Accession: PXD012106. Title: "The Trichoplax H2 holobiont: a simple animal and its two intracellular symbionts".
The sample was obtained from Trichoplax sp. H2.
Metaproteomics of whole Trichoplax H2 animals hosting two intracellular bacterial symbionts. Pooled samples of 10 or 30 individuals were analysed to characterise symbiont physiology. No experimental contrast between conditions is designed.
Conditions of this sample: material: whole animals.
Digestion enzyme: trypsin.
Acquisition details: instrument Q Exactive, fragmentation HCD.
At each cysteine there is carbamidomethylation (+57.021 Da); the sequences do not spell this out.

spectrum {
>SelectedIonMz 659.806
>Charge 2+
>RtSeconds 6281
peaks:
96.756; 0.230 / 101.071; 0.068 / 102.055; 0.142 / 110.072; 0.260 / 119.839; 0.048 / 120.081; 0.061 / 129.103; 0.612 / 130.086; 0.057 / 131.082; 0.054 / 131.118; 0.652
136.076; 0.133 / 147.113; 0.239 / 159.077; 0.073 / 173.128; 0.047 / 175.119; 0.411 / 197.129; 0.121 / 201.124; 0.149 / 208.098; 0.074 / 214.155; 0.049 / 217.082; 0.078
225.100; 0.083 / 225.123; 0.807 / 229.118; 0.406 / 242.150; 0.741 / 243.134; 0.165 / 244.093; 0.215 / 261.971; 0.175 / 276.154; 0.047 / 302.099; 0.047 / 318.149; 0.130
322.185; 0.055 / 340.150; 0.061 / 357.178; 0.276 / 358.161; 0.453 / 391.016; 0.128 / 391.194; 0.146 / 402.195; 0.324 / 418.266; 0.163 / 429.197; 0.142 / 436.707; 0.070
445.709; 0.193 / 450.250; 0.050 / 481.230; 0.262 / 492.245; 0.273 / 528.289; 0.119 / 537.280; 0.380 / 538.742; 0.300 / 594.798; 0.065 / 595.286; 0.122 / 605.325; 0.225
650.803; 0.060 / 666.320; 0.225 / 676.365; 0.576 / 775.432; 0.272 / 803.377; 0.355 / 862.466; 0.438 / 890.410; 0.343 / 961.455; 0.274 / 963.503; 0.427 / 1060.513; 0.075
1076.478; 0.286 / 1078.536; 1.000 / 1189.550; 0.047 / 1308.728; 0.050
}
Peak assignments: 225.123 b2-H2O; 358.161 b3; 175.119 y1; 229.118 int. ID; 537.280 y4; 803.377 y6; 890.410 y7; 402.195 y6 2+; 538.742 y9 2+; 1076.478 y9; 961.455 y8; 481.230 y8 2+; 110.072 imm. H; 666.320 y5; 445.709 y7 2+; 243.134 b2; 201.124 int. ID-CO; 429.197 b4; 102.055 a1; 318.149 b6-H2O 2+; 595.286 y10 2+; 225.100 int. SH; 217.082 int. ES; 159.077 int. AS; 436.707 y7-H2O 2+; 101.071 imm. Q; 120.081 imm. F; 340.150 b3-H2O; 650.803 parent-H2O 2+; 322.185 y2; 131.082 int. AS-CO; 450.250 y3; 1189.550 y10
Likeliest peptide: (ac)-SIDASHESQFR, 99%
Mods: acetylation on the N-terminus
Backbone bonds with an ion: 10 of 10
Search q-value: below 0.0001
Protein: EF-hand domain-containing protein (TRIADDRAFT_58829, B3S3S5)
Order not shown by the fragments: none
Probably mixed in: LQDTSVALTSER, charge 2, m/z 660.35; its peaks: 242.150 b2; 357.178 b3; 391.194 y3; 492.245 y4; 605.325 y5; 676.365 y6; 775.432 y7; 862.466 y8; 1078.536 y10